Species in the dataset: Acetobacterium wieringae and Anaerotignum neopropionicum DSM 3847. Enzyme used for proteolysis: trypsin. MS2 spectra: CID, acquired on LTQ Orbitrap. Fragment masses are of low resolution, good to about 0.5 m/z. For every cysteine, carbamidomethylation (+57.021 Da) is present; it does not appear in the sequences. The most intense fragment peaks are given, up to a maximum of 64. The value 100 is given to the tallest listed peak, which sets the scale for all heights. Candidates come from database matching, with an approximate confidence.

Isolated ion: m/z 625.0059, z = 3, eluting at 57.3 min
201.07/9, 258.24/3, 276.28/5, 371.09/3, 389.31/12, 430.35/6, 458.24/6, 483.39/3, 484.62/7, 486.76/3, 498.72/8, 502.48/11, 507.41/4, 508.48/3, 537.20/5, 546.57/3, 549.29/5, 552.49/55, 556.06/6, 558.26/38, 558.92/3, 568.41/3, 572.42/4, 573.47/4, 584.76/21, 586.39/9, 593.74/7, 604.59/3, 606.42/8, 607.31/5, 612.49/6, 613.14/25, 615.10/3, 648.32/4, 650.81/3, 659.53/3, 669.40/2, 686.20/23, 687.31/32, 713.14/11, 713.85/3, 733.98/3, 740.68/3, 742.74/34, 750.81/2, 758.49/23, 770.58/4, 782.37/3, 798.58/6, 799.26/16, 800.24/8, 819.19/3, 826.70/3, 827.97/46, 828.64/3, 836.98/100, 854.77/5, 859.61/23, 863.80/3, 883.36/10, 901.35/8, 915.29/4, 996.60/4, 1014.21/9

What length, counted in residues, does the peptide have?
It contains 17 residues.

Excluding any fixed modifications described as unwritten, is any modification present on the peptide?
No, nothing to report.

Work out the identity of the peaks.
276.28 → y2 +EK
389.31 → y3 +L
502.48 → y4 +L
573.47 → y5 +A
758.49 → y7 +AN
859.61 → y8 +T
430.35 → y8++
486.76 → y9++ +L
836.98 → y15++
201.07 → b2 +VT
901.35 → b8
558.26 → b10++ +LT
686.20 → b13++ +ANA
742.74 → b14++ +L
799.26 → b15++ +L
827.97 → y15-H2O++
782.37 → b7-H2O
883.36 → b8-H2O
584.76 → b11-H2O++ or y11-H2O++
687.31 → y6 or b6

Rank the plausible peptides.
VTPEEMLTLTANALLEK 0.99

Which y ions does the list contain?
y2, y3, y4, y5, y7, y8, y9 and y15.

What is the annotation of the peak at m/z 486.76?
You are looking at y9++ at m/z 486.76, which corresponds to the last 9 residues (LTANALLEK), charge 2+.

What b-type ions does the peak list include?
b2, b8, b10, b13, b14 and b15.